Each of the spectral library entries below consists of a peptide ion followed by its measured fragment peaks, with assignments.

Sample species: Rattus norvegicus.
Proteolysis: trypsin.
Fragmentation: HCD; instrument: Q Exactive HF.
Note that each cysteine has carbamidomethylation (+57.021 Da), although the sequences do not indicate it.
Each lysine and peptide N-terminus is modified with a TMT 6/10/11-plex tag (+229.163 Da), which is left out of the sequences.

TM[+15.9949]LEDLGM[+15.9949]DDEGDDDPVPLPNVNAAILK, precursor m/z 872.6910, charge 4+
<peaks>
ion 489.361: 100 = y2
ion 376.276: 73 = y1
ion 602.445: 52 = y3
ion 948.495: 48 = b6
ion 673.483: 46 = y4
ion 584.867: 44 = y9²⁺
ion 835.409: 42 = b5
ion 858.566: 32 = y6
ion 1168.727: 29 = y9
ion 212.103: 28 = internal-PN
ion 169.134: 27 = internal-PV-CO
ion 689.938: 26 = y11²⁺
ion 720.382: 24 = b4
ion 183.150: 22 = internal-PL-CO
ion 1005.516: 22 = b7
ion 311.172: 20 = internal-PNV
ion 744.520: 18 = y5
ion 211.144: 17 = internal-PL
ion 1152.540: 16 = b8
ion 496.253: 15 = internal-PNVNA
ion 426.236: 14
ion 230.171: 14 = cleaved tag
ion 521.310: 13 = internal-PLPNV
ion 497.271: 13
ion 1378.864: 13 = y11
ion 197.129: 13 = internal-PV
ion 425.215: 13 = internal-PNVN
ion 706.391: 11
ion 591.340: 11 = b3
ion 435.119: 10 = internal-GM[+15.9949]DD
ion 771.411: 10 = b5-CH4SO
ion 568.305: 10
ion 355.197: 10
ion 567.288: 9 = internal-PNVNAA
ion 120.081: 9
ion 532.152: 8
ion 874.486: 8
ion 256.129: 7
ion 1267.578: 7 = b9
ion 403.109: 7 = internal-GDDD
ion 576.360: 7 = y9-NH3²⁺
ion 422.240: 7 = internal-PLPN
ion 787.999: 7 = y13²⁺
ion 846.148: 7
ion 503.260: 7
ion 1382.603: 6 = b10
ion 478.253: 6 = b2
ion 760.402: 6
ion 514.143: 6
ion 320.092: 6 = internal-GM[+15.9949]D
ion 550.264: 6
ion 884.503: 6
ion 747.329: 6
ion 625.333: 6
ion 231.062: 6 = internal-DD
ion 680.374: 6
ion 175.119: 6
ion 205.065: 6 = internal-GM[+15.9949]
ion 407.266: 6 = internal-PVPL
ion 245.076: 6 = internal-ED
ion 852.436: 5
ion 1511.649: 5 = b11
ion 1913.759: 5 = b15
ion 360.105: 5 = internal-DDE
</peaks>
Probability correct: 99%

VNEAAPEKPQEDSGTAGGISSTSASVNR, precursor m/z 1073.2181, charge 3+
<peaks>
ion 883.972: 100 = b12²⁺
ion 649.382: 75 = b8²⁺
ion 1067.542: 74 = precursor-NH3³⁺
ion 714.401: 54 = b5
ion 1253.127: 53 = y23²⁺ isotope
ion 1451.719: 47 = y16
ion 119.280: 46
ion 230.171: 35 = cleaved tag
ion 1067.216: 34 = precursor-H2O³⁺
ion 119.243: 33
ion 119.317: 32
ion 1252.630: 31 = y23²⁺
ion 329.240: 30 = b1
ion 572.323: 29 = b3
ion 1530.753: 29
ion 1445.243: 24
ion 643.364: 23 = b4
ion 826.464: 23 = b11²⁺
ion 1445.695: 23
ion 908.453: 23 = y9
ion 1920.890: 22 = y20
ion 1139.594: 21 = y21²⁺
ion 940.487: 20 = b7
ion 1135.564: 18 = y12
ion 175.119: 17 = y1
ion 1006.524: 16 = b15²⁺
ion 1042.035: 16 = b16²⁺
ion 1530.243: 14
ion 301.244: 14 = a1
ion 1323.668: 14 = y25²⁺
ion 1364.673: 13 = y15
ion 1140.567: 13
ion 960.949: 13 = y20²⁺
ion 1288.142: 13 = y24²⁺
ion 304.288: 12
ion 1155.597: 12 = b19²⁺
ion 909.442: 12
ion 1058.870: 11
ion 1070.557: 11 = b17²⁺
ion 1495.216: 11
ion 119.290: 11
ion 927.487: 10 = b13²⁺
ion 1522.744: 10
ion 826.946: 10
ion 1099.062: 10 = b18²⁺
ion 119.355: 10
ion 1206.602: 9 = y13
ion 443.282: 9 = b2
ion 1522.281: 9 = b27²⁺
ion 955.997: 9 = b14²⁺
ion 1078.549: 8 = y11
ion 1297.743: 8 = b8
ion 1523.218: 8
ion 475.259: 8 = y4
ion 1566.698: 8
ion 204.086: 8
ion 1063.532: 8
ion 119.253: 7
ion 1372.689: 7
ion 168.065: 7
ion 635.382: 7
ion 761.936: 7 = b10²⁺
ion 1058.549: 7
ion 1388.665: 7
</peaks>
Probability correct: 99%

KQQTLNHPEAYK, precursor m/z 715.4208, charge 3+
<peaks>
ion 178.053: 100
ion 836.473: 32 = y5
ion 654.895: 20 = b7²⁺
ion 230.171: 19 = cleaved tag
ion 586.364: 18 = b6²⁺
ion 521.791: 16
ion 709.747: 12 = precursor-NH3³⁺
ion 490.320: 12
ion 210.025: 12
ion 640.896: 11
ion 707.358: 11
ion 110.072: 10 = imm. H
ion 552.346: 10
ion 376.276: 10 = y1
ion 1274.591: 9
ion 942.405: 9
ion 1171.730: 7 = b6
ion 698.331: 7
ion 994.065: 7
ion 734.383: 6
ion 610.377: 6 = y3
ion 418.739: 6 = y5²⁺
ion 694.349: 5
ion 495.805: 5
ion 317.203: 5
ion 1042.575: 5
ion 739.419: 4 = y4
ion 1103.695: 4
ion 945.523: 4
ion 248.182: 4
ion 100.112: 4
ion 539.340: 4 = y2
ion 634.836: 4
ion 1273.597: 4
ion 993.567: 3
ion 272.174: 3
ion 262.058: 3
ion 480.270: 3
ion 1202.567: 3
ion 217.292: 3
ion 605.351: 3
ion 175.120: 3
ion 538.352: 3
ion 455.083: 3
ion 217.272: 3
ion 952.462: 3
ion 487.279: 3
ion 473.095: 3
ion 160.043: 3
ion 720.413: 3
ion 478.275: 2
ion 646.390: 2
ion 631.096: 2
ion 706.857: 2
ion 304.302: 2
ion 1009.032: 2
ion 600.872: 2
ion 1115.538: 2
ion 1308.786: 2 = b7
ion 827.387: 2
ion 990.599: 2
ion 709.402: 2
ion 1057.683: 2 = b5
ion 1075.696: 2
</peaks>
Probability correct: 99%